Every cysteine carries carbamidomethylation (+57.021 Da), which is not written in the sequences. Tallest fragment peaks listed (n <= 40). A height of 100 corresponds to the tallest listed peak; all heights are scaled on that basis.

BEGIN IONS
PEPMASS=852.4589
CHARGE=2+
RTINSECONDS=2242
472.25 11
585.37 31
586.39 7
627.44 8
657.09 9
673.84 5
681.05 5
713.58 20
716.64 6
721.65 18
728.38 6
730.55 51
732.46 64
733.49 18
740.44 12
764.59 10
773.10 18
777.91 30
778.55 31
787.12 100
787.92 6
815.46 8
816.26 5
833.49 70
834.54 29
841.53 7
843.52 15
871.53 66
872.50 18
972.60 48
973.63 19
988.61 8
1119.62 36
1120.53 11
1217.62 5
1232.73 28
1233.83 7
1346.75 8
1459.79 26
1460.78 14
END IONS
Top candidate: DKEVIFTPESAELLL [very high, 99%]
Formula: C78H126N16O26
Intensity explained: 77%
Cleavages seen: 8 of 14
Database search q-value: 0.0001
Measured neutral mass: 1702.903 Da
Peak labels:
  472.25 b(4)
  585.37 b(5)
  586.39 b(5) 13C
  627.44 y(6)-H2O
  673.84 b(12) 2+
  730.55 b(13) 2+
  732.46 b(6)
  733.49 b(6) 13C
  787.12 b(14) 2+
  815.46 b(7)-H2O
  833.49 b(7)
  834.54 b(7) 13C
  843.52 precursor-H2O 2+
  871.53 y(8)
  872.50 y(8) 13C
  972.60 y(9)
  973.63 y(9) 13C
  1119.62 y(10)
  1120.53 y(10) 13C
  1217.62 b(11)
  1232.73 y(11)
  1233.83 y(11) 13C
  1346.75 b(12)
  1459.79 b(13)

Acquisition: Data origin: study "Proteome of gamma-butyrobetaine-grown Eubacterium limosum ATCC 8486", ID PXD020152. The sample was sourced from Eubacterium limosum. Proteome of Eubacterium limosum grown on gamma-butyrobetaine to identify enzymes for its demethylation. Four biological replicate cultures were analyzed; comparison to lactate-grown cells comes from earlier datasets. Recorded for this sample: strain: ATCC 8486; genome: CP019962.1; material: cells; treatment: gamma-butyrobetaine as growth substrate; dose: 50 mM; medium: defined anaerobic low salt medium. The protease used was trypsin. Which instrument? Orbitrap Fusion. Expect fragment mass errors of up to 0.5 m/z.